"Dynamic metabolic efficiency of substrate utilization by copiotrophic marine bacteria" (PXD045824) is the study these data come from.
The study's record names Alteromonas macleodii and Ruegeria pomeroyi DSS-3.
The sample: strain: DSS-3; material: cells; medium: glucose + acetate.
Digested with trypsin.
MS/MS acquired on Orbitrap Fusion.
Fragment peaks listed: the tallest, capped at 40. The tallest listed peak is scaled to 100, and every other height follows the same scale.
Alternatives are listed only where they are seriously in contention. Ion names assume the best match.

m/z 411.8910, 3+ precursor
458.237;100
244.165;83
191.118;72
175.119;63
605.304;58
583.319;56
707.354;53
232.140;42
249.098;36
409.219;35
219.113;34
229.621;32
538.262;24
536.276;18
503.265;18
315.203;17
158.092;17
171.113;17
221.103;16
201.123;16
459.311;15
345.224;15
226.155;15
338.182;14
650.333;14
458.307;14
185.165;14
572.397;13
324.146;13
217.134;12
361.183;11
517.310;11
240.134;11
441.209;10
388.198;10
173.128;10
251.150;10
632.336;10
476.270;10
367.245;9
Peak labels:
| m/z | ion |
|---|---|
| 175.119 | y1 +R |
| 338.182 | y2 +Y |
| 409.219 | y3 +A |
| 538.262 | y4 +E |
| 367.245 | b3 +RPI |
| 583.319 | b5 +TD |
| 158.092 | y1-NH3 |
Leading candidate: RPITDLEAYR
Confidence: 0.99
Modified residues: none | Molecular formula: C54H88N16O17 | Matched intensity: 21% | Taxon: Ruegeria pomeroyi | Order not shown by the fragments: R1-I3, T4-D5